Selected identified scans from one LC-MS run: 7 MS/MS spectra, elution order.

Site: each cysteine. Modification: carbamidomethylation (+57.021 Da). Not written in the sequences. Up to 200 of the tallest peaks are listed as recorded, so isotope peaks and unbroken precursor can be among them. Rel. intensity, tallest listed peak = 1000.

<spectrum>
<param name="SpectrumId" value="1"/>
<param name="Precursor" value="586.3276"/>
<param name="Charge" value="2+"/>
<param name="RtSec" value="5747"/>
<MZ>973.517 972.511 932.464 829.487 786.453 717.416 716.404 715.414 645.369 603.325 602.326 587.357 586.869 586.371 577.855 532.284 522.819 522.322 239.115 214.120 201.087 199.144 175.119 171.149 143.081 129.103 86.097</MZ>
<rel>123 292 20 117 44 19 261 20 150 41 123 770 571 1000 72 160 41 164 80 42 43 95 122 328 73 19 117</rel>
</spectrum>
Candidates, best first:
- AAAELALSAAQR	99%
Modified residues: none
Elemental formula: C49H86N16O17
Mass error: +4.2 ppm
Organism: Pseudomonas putida
Interpreted peaks:
m/z 86.097: immonium L/I
m/z 143.081: b2
m/z 175.119: y1
m/z 201.087: AE internal
m/z 214.120: b3
m/z 532.284: y5
m/z 645.369: y6
m/z 716.404: y7
m/z 829.487: y8

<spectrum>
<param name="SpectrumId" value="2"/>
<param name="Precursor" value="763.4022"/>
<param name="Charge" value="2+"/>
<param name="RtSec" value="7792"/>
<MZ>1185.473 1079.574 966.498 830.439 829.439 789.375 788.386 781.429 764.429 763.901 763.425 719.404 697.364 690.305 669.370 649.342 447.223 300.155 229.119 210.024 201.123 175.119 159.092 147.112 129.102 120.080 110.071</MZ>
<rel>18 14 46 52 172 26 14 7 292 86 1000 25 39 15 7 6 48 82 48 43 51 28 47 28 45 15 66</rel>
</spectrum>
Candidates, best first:
- DIAFLHPGQEATVK	90%
Modified residues: none
Elemental formula: C69H108N18O21
Mass error: -2.5 ppm
Organism: Pseudomonas putida
Interpreted peaks:
m/z 110.071: immonium H
m/z 120.080: immonium F
m/z 129.102: y1-H2O
m/z 147.112: y1
m/z 201.123: a2
m/z 229.119: b2
m/z 300.155: b3
m/z 447.223: b4
m/z 649.342: y12^2
m/z 669.370: a6
m/z 697.364: b6
m/z 829.439: y8
m/z 830.439: y8+i
m/z 966.498: y9
m/z 1079.574: y10

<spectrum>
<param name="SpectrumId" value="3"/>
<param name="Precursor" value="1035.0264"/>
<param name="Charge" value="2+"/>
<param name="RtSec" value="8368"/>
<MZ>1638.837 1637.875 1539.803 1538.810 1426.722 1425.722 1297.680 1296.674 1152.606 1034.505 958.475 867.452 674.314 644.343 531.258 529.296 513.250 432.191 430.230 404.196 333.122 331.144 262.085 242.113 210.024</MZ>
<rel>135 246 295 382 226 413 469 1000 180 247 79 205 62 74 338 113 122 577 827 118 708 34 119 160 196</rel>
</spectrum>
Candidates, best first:
- TCAVVIEPIQGESGVVPADK	90%
Modified residues: only the fixed ones
Elemental formula: C89H149N23O31S
Mass error: -6.2 ppm
Organism: Pseudomonas putida
Interpreted peaks:
m/z 262.085: b2
m/z 331.144: CAV internal
m/z 333.122: b3
m/z 404.196: a4
m/z 430.230: y4
m/z 432.191: b4
m/z 513.250: b5-H2O
m/z 529.296: y5
m/z 531.258: b5
m/z 644.343: b6
m/z 958.475: y10
m/z 1296.674: y13
m/z 1297.680: y13+i
m/z 1425.722: y14
m/z 1426.722: y14+i
m/z 1538.810: y15
m/z 1539.803: y15+i
m/z 1637.875: y16

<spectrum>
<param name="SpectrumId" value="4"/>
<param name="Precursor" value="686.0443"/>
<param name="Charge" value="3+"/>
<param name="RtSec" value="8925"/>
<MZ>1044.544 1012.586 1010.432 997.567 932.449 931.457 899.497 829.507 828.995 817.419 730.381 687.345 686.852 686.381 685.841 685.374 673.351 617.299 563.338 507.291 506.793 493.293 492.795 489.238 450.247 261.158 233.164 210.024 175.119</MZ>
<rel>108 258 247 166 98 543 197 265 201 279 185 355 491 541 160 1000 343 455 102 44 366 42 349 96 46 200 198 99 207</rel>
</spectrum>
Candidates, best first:
- KLDRTDIGILNSLQENAR	90%
Modified residues: none
Elemental formula: C86H150N28O30
Mass error: +1.8 ppm
Interpreted peaks:
m/z 175.119: y1
m/z 450.247: b8^2
m/z 489.238: y4
m/z 506.793: b9^2
m/z 507.291: b9^2+i
m/z 563.338: b10^2
m/z 617.299: y5
m/z 730.381: y6
m/z 817.419: y7
m/z 899.497: b8
m/z 931.457: y8
m/z 1012.586: b9
m/z 1044.544: y9

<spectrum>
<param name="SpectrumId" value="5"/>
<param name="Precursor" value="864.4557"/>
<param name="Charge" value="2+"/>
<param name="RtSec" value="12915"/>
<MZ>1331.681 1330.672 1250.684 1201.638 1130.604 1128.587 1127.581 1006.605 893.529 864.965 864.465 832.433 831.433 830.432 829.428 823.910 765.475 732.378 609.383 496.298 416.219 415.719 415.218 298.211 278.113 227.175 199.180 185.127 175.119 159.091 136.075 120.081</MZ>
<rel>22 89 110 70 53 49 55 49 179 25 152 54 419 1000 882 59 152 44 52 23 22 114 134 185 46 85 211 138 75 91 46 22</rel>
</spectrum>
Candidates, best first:
- YNSLDELQGVLAHIR	99%
Modified residues: none
Elemental formula: C76H122N22O24
Mass error: -2.0 ppm
Organism: Pseudomonas putida
Interpreted peaks:
m/z 136.075: immonium Y
m/z 175.119: y1
m/z 278.113: b2
m/z 496.298: y4
m/z 609.383: y5
m/z 765.475: y7
m/z 893.529: y8
m/z 1006.605: y9
m/z 1250.684: y11

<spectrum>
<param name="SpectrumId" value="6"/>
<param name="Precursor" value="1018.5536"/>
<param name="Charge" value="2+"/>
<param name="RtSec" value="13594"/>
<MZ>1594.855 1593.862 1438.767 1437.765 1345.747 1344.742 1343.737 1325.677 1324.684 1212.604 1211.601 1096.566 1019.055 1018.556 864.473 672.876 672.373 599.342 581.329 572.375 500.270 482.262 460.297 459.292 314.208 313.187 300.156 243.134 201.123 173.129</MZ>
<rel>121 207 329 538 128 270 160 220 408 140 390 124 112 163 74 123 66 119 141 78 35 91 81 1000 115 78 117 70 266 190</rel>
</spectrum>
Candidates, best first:
- SILEGVLLDTMYEIPSKK	99%
Modified residues: none
Elemental formula: C92H154N20O29S
Mass error: +0.7 ppm
Organism: Pseudomonas putida
Interpreted peaks:
m/z 173.129: a2
m/z 201.123: b2
m/z 243.134: LE internal
m/z 300.156: LEG internal
m/z 313.187: PSK internal
m/z 314.208: b3
m/z 459.292: y4
m/z 460.297: y4+i
m/z 482.262: b5-H2O
m/z 500.270: b5
m/z 572.375: y5
m/z 581.329: b6-H2O
m/z 599.342: b6
m/z 864.473: y7
m/z 1018.556: prec^2
m/z 1019.055: prec^2+i
m/z 1096.566: y9
m/z 1211.601: y10
m/z 1212.604: y10+i
m/z 1324.684: y11
m/z 1325.677: y11+i
m/z 1437.765: y12
m/z 1438.767: y12+i
m/z 1593.862: y14
m/z 1594.855: y14+i

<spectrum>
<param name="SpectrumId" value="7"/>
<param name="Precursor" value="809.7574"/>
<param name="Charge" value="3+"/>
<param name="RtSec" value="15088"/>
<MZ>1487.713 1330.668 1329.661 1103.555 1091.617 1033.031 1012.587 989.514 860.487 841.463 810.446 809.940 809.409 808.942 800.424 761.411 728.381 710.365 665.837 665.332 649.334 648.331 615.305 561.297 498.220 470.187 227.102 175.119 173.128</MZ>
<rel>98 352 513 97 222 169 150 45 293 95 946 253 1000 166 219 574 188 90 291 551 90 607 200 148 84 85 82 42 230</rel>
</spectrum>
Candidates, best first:
- SLDAEVILVSAPENEVLSELSGR	99%
Modified residues: none
Elemental formula: C104H175N27O39
Mass error: -1.5 ppm
Organism: Pseudomonas putida
Interpreted peaks:
m/z 173.128: a2
m/z 175.119: y1
m/z 227.102: PE internal
m/z 470.187: PENE internal
m/z 498.220: b5-H2O
m/z 561.297: y5
m/z 615.305: b6
m/z 648.331: y6
m/z 649.334: y6+i
m/z 665.332: y12^2
m/z 665.837: y12^2+i
m/z 710.365: b7-H2O
m/z 728.381: b7
m/z 761.411: y7
m/z 841.463: b8
m/z 860.487: y8
m/z 989.514: y9
m/z 1103.555: y10
m/z 1329.661: y12
m/z 1330.668: y12+i
m/z 1487.713: y14

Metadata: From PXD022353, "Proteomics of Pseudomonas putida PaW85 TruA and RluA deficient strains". Derived from Pseudomonas putida KT2440. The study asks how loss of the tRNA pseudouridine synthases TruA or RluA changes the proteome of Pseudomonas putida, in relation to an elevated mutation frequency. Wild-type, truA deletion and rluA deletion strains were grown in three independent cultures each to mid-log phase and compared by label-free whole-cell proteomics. Conditions of this sample: strain: PaW85 (KT2440 isogenic); material: whole cells; genotype: truA deletion; medium: M9 glucose + casamino acids; time: mid-log phase. Proteins were subjected to digestion with trypsin. Instrument = LTQ Orbitrap XL.